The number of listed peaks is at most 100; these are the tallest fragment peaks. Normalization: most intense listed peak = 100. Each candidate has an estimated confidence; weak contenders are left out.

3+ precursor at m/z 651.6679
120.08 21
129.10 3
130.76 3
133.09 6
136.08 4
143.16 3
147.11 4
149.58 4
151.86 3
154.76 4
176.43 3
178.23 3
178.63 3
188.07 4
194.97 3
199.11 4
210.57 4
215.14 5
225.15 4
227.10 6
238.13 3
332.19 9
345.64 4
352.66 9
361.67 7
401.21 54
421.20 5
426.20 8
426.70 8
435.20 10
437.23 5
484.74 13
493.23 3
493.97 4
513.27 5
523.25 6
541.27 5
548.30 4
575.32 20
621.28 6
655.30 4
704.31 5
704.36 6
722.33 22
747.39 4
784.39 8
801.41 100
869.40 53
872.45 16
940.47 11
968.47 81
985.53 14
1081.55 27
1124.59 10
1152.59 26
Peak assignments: {"147.11": "y_1+", "332.19": "y_3+", "575.32": "y_6+", "704.36": "y_7+", "801.41": "y_8+", "401.21": "y_8++", "872.45": "y_9+", "985.53": "y_10+", "493.23": "b_3+", "621.28": "b_4+", "722.33": "b_5+", "361.67": "b_5++", "869.40": "b_6+", "435.20": "b_6++", "968.47": "b_7+", "484.74": "b_7++", "1081.55": "b_8+", "1152.59": "b_9+", "129.10": "y_1-H2O+", "784.39": "y_8-NH3+", "352.66": "b_5-H2O++", "426.20": "b_6-H2O++", "940.47": "a_7+", "1124.59": "a_9+", "199.11": "int. PE-CO", "227.10": "int. PE", "541.27": "int. PEGSVA", "120.08": "F immonium", "426.70": "b_6-H2O++ isotope"}
Peptide candidates: {"[Acetyl]-RFM[Oxidation]QTFVLAPEGSVANK": "85%", "another sequence or form": "15%"}
Theoretical neutral mass: 1951.9826 Da
Precursor mass error: -0.4 ppm
Bonds covered: 11 of 16
Measured neutral mass: 1951.982 Da

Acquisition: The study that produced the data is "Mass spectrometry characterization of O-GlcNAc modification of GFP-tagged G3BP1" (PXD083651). Species in the dataset: Homo sapiens and Rattus norvegicus. Enzyme used for proteolysis: trypsin. Instrument: Orbitrap Fusion Lumos; fragmentation: HCD.